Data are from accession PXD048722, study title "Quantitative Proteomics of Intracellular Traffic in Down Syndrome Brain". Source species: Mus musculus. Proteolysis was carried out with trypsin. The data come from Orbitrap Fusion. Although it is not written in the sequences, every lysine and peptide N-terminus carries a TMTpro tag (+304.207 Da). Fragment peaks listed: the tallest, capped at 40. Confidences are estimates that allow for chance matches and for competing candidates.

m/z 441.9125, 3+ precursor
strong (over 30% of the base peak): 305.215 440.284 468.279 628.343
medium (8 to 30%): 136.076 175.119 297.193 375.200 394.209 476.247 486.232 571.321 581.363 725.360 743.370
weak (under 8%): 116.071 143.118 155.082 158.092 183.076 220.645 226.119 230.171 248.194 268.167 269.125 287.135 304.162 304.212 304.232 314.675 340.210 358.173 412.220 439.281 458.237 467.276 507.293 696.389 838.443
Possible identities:
- YLDGLT(-h2o)AER: 0.80
- something else: 0.20
Fragment ions:
175.119	y1
304.162	y2
375.200	y3
458.237	y4
571.321	y5
628.343	y6
314.675	y6++
743.370	y7
468.279	b1
581.363	b2
696.389	b3
158.092	y1-NH3
287.135	y2-NH3
358.173	y3-NH3
725.360	y7-H2O
838.443	y8-H2O
440.284	a1
155.082	internal-T(-h2o)A
268.167	internal-LT(-h2o)A
136.076	immonium Y
305.215	tag ion